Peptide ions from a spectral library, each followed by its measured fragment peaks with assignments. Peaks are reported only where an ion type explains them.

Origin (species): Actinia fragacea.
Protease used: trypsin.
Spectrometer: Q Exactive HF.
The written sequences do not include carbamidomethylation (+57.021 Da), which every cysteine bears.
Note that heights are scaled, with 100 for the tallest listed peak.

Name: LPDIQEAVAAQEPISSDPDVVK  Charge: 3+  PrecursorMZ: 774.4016
101.071 = 19% [imm. Q]
102.055 = 18% [imm. E]
129.102 = 12% [y1-H2O]
147.112 = 12% [y1]
173.127 = 8% [y3²⁺]
183.148 = 47% [a2]
211.143 = 13% [b2]
246.181 = 13% [y2]
298.175 = 12% [a3]
312.154 = 9% [int PDV]
329.144 = 19% [int QEA]
411.222 = 12% [int PDVV]
454.228 = 10% [int PDIQ]
500.234 = 13% [int PISSD]
528.781 = 36% [y10²⁺]
557.326 = 86% [y5]
567.312 = 9% [b5]
583.268 = 10% [int PDIQE]
654.307 = 17% [int PDIQEA]
759.384 = 14% [y7]
846.415 = 77% [y8]
866.457 = 35% [b8]
919.475 = 8% [b9-H2O]
937.490 = 28% [b9]
959.495 = 26% [y9]
1008.525 = 13% [b10]
1056.553 = 100% [y10]
1185.597 = 14% [y11]
Conf.: confident

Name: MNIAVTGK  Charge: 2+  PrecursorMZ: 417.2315
104.053 = 100% [imm. M]
129.102 = 27% [y1-H2O]
130.086 = 15% [y1-NH3]
147.112 = 24% [y1]
186.123 = 10% [y2-H2O]
204.133 = 22% [y2]
218.095 = 5% [a2]
229.063 = 14% [b2-NH3]
246.089 = 52% [b2]
299.170 = 16% [int NIA]
305.180 = 62% [y3]
359.173 = 11% [b3]
404.248 = 33% [y4]
475.285 = 49% [y5]
588.369 = 31% [y6]
685.386 = 10% [y7-NH3]
702.410 = 34% [y7]
Conf.: confident

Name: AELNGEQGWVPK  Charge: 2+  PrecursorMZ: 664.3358
101.071 = 9% [imm. Q]
102.055 = 9% [imm. E]
129.102 = 42% [y1-H2O]
130.086 = 15% [y1-NH3]
147.113 = 31% [y1]
159.091 = 7% [imm. W]
173.092 = 39% [a2]
201.086 = 74% [b2]
226.154 = 34% [y2-H2O]
244.165 = 100% [y2]
314.169 = 7% [b3]
343.233 = 17% [y3]
372.166 = 6% [int QGW]
586.334 = 8% [y5]
714.390 = 11% [y6]
900.453 = 22% [y8]
968.414 = 15% [b9-NH3]
997.464 = 8% [y9-NH3]
1014.498 = 28% [y9]
1110.552 = 5% [y10-NH3]
1127.574 = 11% [y10]
Conf.: confident

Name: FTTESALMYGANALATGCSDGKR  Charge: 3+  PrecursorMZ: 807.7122
120.081 = 57% [imm. F]
133.043 = 10% [imm. C(cam)]
136.075 = 32% [imm. Y]
175.119 = 26% [y1]
185.091 = 11% [int TT-H2O]
203.102 = 12% [int TT]
221.128 = 47% [a2]
231.097 = 24% [int TE]
231.113 = 35% [b2-H2O]
243.109 = 11% [int GAN]
249.123 = 25% [b2]
272.159 = 15% [int SAL]
332.159 = 25% [b3-H2O]
360.235 = 30% [y3]
562.292 = 13% [y5]
689.326 = 21% [y14²⁺]
722.323 = 11% [y6]
732.351 = 10% [b7-H2O]
770.858 = 36% [y15²⁺]
779.344 = 39% [y7]
836.379 = 19% [y16²⁺]
880.391 = 77% [y8]
892.922 = 22% [y17²⁺]
928.441 = 13% [y18²⁺]
928.937 = 16% [y18²⁺ 13C]
951.428 = 100% [y9]
971.956 = 20% [y19²⁺]
1036.471 = 11% [y20²⁺]
1064.518 = 46% [y10]
1135.547 = 22% [y11]
1249.587 = 20% [y12]
1377.644 = 28% [y14]
1540.711 = 26% [y15]
Conf.: confident

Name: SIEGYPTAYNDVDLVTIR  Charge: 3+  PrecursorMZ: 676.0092
136.075 = 80% [imm. Y]
171.112 = 6% [int PT-CO]
173.128 = 79% [a2]
175.118 = 29% [y1]
181.097 = 5% [int PT-H2O]
187.071 = 9% [int EG]
187.144 = 6% [int TI-CO]
199.107 = 9% [int PT]
201.123 = 49% [b2]
215.139 = 6% [int TI]
229.118 = 8% [int DL]
230.077 = 8% [int ND]
252.133 = 10% [int PTA-H2O]
270.144 = 15% [int PTA]
278.113 = 9% [int YN]
288.202 = 7% [y2]
300.154 = 13% [int IEG]
387.185 = 10% [b4]
389.249 = 33% [y3]
393.139 = 8% [int YND]
433.208 = 8% [int YPTA]
488.318 = 34% [y4]
522.254 = 12% [a5]
532.238 = 10% [b5-H2O]
550.250 = 6% [b5]
601.400 = 38% [y5]
662.275 = 28% [int PTAYND]
716.427 = 100% [y6]
738.884 = 11% [y13²⁺]
815.494 = 28% [y7]
819.386 = 6% [b8]
930.521 = 37% [y8]
1044.558 = 29% [y9]
1207.625 = 11% [y10]
Conf.: confident

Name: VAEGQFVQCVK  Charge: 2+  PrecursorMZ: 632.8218
101.071 = 16% [imm. Q]
102.055 = 16% [imm. E]
120.081 = 32% [imm. F]
129.102 = 22% [y1-H2O]
130.086 = 13% [y1-NH3]
143.118 = 72% [a2]
147.113 = 34% [y1]
171.112 = 100% [b2]
246.181 = 9% [y2]
258.108 = 7% [int AEG]
297.119 = 25% [int EGQ-H2O]
300.155 = 13% [b3]
315.129 = 14% [int EGQ]
333.155 = 6% [int GQF]
375.203 = 5% [int QFV]
386.165 = 7% [int AEGQ]
388.162 = 9% [int VQC]
406.211 = 45% [y3]
462.197 = 5% [int EGQF]
516.259 = 16% [y4-H2O]
517.242 = 24% [y4-NH3]
534.269 = 51% [y4]
780.406 = 67% [y6]
891.434 = 7% [y7-NH3]
908.462 = 11% [y7]
965.485 = 68% [y8]
1076.516 = 11% [y9-H2O]
1077.503 = 8% [y9-NH3]
1094.528 = 46% [y9]
1165.565 = 24% [y10]
Conf.: confident